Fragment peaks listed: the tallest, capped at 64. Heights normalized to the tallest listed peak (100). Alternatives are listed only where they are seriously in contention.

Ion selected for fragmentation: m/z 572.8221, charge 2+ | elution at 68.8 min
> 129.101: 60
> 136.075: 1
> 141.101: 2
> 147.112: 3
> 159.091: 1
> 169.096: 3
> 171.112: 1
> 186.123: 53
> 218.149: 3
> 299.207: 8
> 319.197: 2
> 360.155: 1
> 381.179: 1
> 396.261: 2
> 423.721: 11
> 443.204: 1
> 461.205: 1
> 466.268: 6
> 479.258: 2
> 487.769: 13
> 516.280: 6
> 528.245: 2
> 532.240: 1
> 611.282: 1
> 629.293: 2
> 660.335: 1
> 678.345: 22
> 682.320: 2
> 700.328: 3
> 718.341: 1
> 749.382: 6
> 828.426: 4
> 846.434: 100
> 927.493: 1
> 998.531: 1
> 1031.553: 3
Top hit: IGKPAPDFTAK, probability 99%
Elemental formula: C53H85N13O15 | Theoretical neutral mass: 1143.6288 Da | Error: +0.7 ppm | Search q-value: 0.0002 | From protein: thioredoxin-dependent peroxiredoxin (HPBE_LOCUS24496, A0A183GP77) | Specificity: one end was not made by the enzyme | Order taken from the database: P6-D7
Peak labels:
> 129.101: 60 <y(1)-18>
> 136.075: 1 <unassigned>
> 141.101: 2 <int(PA-28)>
> 147.112: 3 <y(1)>
> 159.091: 1 <unassigned>
> 169.096: 3 <int(PA)>
> 171.112: 1 <b(2)>
> 186.123: 53 <int(GK)>
> 218.149: 3 <y(2)>
> 299.207: 8 <b(3)>
> 319.197: 2 <y(3)>
> 360.155: 1 <int(PDF)>
> 381.179: 1 <int(PAPD)>
> 396.261: 2 <b(4)>
> 423.721: 11 <y(8)^2+>
> 443.204: 1 <unassigned>
> 461.205: 1 <int(PDFT)>
> 466.268: 6 <y(4)>
> 479.258: 2 <y(9)-17^2+>
> 487.769: 13 <y(9)^2+>
> 516.280: 6 <y(10)^2+>
> 528.245: 2 <int(PAPDF)>
> 532.240: 1 <int(PDFTA)>
> 611.282: 1 <unassigned>
> 629.293: 2 <int(PAPDFT)>
> 660.335: 1 <y(6)-18>
> 678.345: 22 <y(6)>
> 682.320: 2 <unassigned>
> 700.328: 3 <unassigned>
> 718.341: 1 <unassigned>
> 749.382: 6 <y(7)>
> 828.426: 4 <y(8)-18>
> 846.434: 100 <y(8)>
> 927.493: 1 <b(9)>
> 998.531: 1 <b(10)>
> 1031.553: 3 <y(10)>

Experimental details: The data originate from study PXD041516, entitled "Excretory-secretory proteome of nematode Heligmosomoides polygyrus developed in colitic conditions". Material from Heligmosomoides polygyrus bakeri was analysed. Proteins were subjected to digestion with trypsin. The peptides were measured on LTQ Orbitrap Elite.